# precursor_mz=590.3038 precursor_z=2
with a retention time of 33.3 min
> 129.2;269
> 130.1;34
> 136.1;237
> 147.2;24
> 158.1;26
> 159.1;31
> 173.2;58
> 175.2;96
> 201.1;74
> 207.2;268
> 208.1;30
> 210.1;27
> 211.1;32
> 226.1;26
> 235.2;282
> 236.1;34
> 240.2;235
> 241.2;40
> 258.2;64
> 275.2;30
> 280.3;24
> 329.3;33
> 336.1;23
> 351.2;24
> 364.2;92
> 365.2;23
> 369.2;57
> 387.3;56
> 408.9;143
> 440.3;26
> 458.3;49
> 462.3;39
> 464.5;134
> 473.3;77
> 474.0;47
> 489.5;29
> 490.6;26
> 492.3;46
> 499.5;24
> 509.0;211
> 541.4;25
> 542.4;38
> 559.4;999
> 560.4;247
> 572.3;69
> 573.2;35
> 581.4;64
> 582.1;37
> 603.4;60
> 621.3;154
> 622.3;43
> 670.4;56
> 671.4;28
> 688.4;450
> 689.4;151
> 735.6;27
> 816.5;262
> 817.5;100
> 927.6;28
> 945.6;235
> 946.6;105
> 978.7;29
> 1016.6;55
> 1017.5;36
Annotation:
* 158.1 = y1-NH3+
* 175.2 = y1+
* 207.2 = a2+
* 235.2 = b2+
* 280.3 = y5++
* 364.2 = b3+
* 365.2 = b3+ M+1
* 408.9 = y7++
* 462.3 = y4+
* 473.3 = y8++
* 492.3 = b4+
* 509.0 = y9++
* 541.4 = y5-H2O+
* 542.4 = y5-NH3+
* 559.4 = y5+
* 560.4 = y5+ M+1
* 581.4 = prec-H2O++
* 603.4 = b5-H2O+
* 621.3 = b5+
* 622.3 = b5+ M+1
* 670.4 = y6-H2O+
* 688.4 = y6+
* 689.4 = y6+ M+1
* 816.5 = y7+
* 817.5 = y7+ M+1
* 927.6 = y8-H2O+
* 945.6 = y8+
* 946.6 = y8+ M+1
* 1016.6 = y9+
* 1017.5 = y9+ M+1
Putative IDs:
1. YAEKEPSSLR (prob. 0.99)
Mods: none; Formula: C51H82N14O18; Error: -0.1 ppm; Intensity explained: 69%; Backbone bonds with an ion: 7 of 9; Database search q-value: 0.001; Source protein: Acetyl-CoA carboxylase, putative (Tb08.10K10.720, Q57YR7); Specificity: one end was not made by the enzyme; Order not shown by the fragments: S7-L9

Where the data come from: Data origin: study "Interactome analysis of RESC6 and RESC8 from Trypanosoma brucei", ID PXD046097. Sampled organism(s): Trypanosoma brucei. The digest was prepared with trypsin. The fragmentation method was HCD, and the measurements were made on Orbitrap Fusion Lumos. Low-resolution MS/MS; allow 0.5 m/z on fragment masses.